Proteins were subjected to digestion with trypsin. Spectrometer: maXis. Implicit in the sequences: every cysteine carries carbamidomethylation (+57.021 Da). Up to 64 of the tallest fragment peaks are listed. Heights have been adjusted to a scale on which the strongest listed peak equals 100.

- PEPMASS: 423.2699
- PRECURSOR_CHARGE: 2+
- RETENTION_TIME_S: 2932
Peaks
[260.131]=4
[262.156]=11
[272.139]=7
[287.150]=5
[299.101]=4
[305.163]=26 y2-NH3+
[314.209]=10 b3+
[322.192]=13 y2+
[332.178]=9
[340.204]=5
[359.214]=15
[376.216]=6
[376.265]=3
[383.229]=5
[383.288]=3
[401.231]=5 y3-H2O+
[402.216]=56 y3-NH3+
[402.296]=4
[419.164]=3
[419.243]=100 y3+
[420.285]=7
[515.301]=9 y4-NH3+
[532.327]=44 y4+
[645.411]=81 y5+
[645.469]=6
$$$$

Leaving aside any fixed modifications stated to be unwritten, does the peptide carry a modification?
No modifications to list.

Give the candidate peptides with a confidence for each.
SLLIPFR (confidence 0.99)

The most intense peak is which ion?
m/z 419.243 is due to y3+, that is, the last 3 residues (PFR), charge 1+.

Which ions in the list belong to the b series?
b3.

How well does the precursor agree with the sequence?
m/z (calc) = 423.2658; error = +9.7 ppm.

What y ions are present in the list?
y2, y3, y4 and y5.